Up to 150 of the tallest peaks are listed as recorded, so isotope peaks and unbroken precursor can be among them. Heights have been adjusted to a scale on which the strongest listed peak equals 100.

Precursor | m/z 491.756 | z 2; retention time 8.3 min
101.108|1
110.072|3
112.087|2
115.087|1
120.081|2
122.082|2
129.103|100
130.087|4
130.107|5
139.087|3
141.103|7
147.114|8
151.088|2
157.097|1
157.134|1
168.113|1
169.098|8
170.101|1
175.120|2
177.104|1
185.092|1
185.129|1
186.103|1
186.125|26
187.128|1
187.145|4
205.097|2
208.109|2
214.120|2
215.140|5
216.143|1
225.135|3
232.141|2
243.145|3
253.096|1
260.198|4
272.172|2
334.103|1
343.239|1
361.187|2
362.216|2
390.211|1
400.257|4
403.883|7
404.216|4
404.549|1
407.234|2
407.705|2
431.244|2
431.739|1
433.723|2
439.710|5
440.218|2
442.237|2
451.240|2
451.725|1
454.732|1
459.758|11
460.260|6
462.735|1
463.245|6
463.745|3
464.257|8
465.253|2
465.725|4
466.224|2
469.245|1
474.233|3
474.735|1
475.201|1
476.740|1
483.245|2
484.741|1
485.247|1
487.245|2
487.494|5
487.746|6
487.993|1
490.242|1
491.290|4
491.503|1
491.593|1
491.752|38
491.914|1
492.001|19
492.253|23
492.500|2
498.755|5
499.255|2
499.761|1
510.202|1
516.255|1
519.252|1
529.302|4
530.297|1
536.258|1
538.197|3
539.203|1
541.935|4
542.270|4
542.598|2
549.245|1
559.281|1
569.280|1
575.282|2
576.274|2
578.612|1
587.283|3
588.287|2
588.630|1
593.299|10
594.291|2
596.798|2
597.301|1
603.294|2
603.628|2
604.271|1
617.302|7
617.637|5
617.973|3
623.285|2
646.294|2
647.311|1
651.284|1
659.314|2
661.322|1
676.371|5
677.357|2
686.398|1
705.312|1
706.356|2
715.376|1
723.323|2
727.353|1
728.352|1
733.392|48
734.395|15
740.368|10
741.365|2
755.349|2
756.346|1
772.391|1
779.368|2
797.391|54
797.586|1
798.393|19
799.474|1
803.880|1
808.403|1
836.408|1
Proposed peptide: GKGFEGM[+15.9949]IK
P(correct): 99%
Formula: C43H71N11O13S; Calculated monoisotopic mass: 981.4954 Da; Bonds covered: 8 of 8; Neutral mass: 981.497 Da; Order taken from the database: none
Peak assignments:
- immonium K, 101.11
- immonium F, 120.08
- y1-H2O, 129.10
- y1-NH3, 130.09
- y1-H2O M+1, 130.11
- y1, 147.11
- b2-H2O, 168.11
- b2-NH3, 169.10
- b2-NH3 M+1, 170.10
- b2, 186.13
- b2 M+1, 187.13
- b3-H2O, 225.14
- b3, 243.15
- y2, 260.20
- b4, 390.21
- y4-CH4SO, 400.26
- y3, 407.23
- y8-CH4SO++, 431.24
- y8-NH3++, 454.73
- prec-CH4SO++, 459.76
- prec-CH4SO++ M+1, 460.26
- y8++, 463.25
- y8++ M+1, 463.75
- y4, 464.26
- prec-NH3++, 483.25
- y5-CH4SO, 529.30
- y5, 593.30
- b7-CH4SO, 659.31
- y6-CH4SO, 676.37
- b7-H2O, 705.31
- b7, 723.32
- y7-CH4SO, 733.39
- y7-CH4SO M+1, 734.40
- y6, 740.37
- y6 M+1, 741.37
- y7, 797.39
- y7 M+1, 798.39
- a8, 808.40
- b8, 836.41

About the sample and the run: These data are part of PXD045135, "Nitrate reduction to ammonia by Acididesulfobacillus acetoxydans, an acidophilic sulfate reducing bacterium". Sample organism: Acididesulfobacillus acetoxydans. Recorded for this sample: strain: DSM 29876; material: cells; medium: anoxic basal medium with glycerol and yeast extract; time: mid-exponential phase; treatment: nitrate as electron acceptor (20 mM nitrate). Proteolytic enzyme: trypsin. Peptides were fragmented with HCD and the spectra were recorded on Orbitrap Exploris 480.